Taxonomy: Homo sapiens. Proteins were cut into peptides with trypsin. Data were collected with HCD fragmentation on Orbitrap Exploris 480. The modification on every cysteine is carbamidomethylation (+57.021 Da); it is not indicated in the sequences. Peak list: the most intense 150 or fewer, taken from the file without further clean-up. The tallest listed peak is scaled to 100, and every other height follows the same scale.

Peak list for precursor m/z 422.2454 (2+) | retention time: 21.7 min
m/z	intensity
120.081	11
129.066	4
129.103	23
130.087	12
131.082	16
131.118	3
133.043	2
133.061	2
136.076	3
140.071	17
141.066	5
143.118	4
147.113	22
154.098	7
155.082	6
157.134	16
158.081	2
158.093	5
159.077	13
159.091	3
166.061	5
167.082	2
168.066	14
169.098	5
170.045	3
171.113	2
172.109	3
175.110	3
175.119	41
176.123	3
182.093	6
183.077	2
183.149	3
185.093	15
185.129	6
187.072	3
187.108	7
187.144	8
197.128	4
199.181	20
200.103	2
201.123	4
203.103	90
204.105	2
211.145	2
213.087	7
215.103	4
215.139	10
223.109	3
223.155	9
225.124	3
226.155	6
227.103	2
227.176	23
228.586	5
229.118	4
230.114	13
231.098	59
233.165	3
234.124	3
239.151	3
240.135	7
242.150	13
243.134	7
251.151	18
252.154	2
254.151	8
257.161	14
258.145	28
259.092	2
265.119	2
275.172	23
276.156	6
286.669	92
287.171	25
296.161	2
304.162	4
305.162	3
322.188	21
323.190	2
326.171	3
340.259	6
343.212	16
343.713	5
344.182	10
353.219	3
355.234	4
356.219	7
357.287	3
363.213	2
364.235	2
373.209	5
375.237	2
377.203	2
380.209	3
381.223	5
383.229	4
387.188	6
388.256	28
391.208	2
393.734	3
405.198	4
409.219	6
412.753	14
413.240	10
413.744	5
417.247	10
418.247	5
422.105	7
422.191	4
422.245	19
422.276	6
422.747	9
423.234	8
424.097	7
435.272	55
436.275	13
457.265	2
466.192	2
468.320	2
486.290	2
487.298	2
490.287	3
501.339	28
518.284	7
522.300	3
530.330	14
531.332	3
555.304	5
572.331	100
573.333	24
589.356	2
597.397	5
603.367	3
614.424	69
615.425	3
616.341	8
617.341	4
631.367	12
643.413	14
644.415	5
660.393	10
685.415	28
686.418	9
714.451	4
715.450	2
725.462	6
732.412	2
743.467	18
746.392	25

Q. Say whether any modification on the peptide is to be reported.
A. No reportable modification.

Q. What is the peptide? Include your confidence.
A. GTIHIFR [firm]

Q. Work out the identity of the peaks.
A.
120.081,F immonium
131.082,a2
141.066,b2-H2O
158.093,y1-NH3
159.077,b2
175.119,y1
176.123,y1 13C
254.151,b3-H2O
286.669,y4++
287.171,y4++ 13C
322.188,y2
323.190,y2 13C
343.212,y5++
343.713,y5++ 13C
364.235,int. IHI
381.223,a4
391.208,b4-H2O
393.734,y6++
409.219,b4
413.240,prec-H2O++
413.744,prec-H2O++ 13C
422.245,prec++
422.747,prec++ 13C
435.272,y3
436.275,y3 13C
522.300,b5
555.304,y4-NH3
572.331,y4
573.333,y4 13C
685.415,y5
686.418,y5 13C